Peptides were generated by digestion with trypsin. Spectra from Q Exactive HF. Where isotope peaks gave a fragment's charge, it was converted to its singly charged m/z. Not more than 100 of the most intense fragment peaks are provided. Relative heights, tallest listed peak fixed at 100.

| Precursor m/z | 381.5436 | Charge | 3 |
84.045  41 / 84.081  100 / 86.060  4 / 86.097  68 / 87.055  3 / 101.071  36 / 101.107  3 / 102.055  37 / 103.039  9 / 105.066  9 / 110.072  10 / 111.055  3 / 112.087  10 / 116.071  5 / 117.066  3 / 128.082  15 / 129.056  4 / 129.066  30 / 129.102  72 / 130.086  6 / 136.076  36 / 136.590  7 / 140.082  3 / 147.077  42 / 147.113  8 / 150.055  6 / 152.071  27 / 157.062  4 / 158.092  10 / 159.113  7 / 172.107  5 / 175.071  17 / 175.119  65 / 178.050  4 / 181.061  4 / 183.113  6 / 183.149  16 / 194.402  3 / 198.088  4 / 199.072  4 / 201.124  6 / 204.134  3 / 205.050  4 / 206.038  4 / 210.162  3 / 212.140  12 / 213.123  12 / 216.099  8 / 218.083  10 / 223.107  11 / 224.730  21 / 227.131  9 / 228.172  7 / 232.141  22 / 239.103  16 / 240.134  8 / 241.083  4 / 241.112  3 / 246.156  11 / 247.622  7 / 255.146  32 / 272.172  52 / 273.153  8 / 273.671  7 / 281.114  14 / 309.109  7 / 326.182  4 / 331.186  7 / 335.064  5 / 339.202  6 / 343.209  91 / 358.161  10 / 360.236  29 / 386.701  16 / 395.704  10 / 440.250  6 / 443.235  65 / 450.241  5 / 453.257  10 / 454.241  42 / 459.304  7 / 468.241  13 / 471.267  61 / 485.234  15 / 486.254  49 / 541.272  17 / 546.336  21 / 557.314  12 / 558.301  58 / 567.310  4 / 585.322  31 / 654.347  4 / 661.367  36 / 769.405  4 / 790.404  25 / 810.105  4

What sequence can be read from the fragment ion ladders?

The precursor's neutral mass is 1141.609 Da, given m/z 381.5436 and charge 3+.

From a start of water plus a proton (19.018), the y ions read from the C-terminal end:
y1 175.119: +156.101 = R
y2 272.172: +97.053 = P
y3 343.209: +71.037 = A
y4 471.267: +128.058 = Q
y5 558.301: +87.034 = S
From the last y ion up to MH+: 584.32 = a gap (residues unknown)

b-ion ladder, read starting at the N-terminus, from a single proton (1.007):
b2 228.172: +227.165 = maybe K + V; order not shown
b4 486.254: +258.082 = tentatively E + E
b5 585.322: +99.068 = V

Reading, N- to C-terminus: [227.165][258.082]VSQAPR (unresolved stretches are given as masses).

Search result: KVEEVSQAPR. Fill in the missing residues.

- KV: calculated 227.163, observed 227.165
- EE: calculated 258.085, observed 258.082
Total: 1141.609 Da calculated, 1141.609 Da from the precursor.

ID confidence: 99%
Peak identities:
84.045: Imm-E-H2O
84.081: Imm-K-NH3
101.071: Imm-Q
101.107: a(1)
102.055: Imm-E
112.087: Imm-R-NH3
136.590: y(2)++
158.092: y(1)-NH3
172.107: y(3)++
175.119: y(1)
210.162: b(2)-H2O
228.172: b(2)
255.146: y(2)-NH3
272.172: y(2)
326.182: y(3)-NH3
339.202: b(3)-H2O
343.209: y(3)
358.161: int. VEE
453.257: y(4)-H2O
454.241: y(4)-NH3
468.241: b(4)-H2O
471.267: y(4)
486.254: b(4)
541.272: y(5)-NH3
558.301: y(5)
567.310: b(5)-H2O
585.322: b(5)
654.347: b(6)-H2O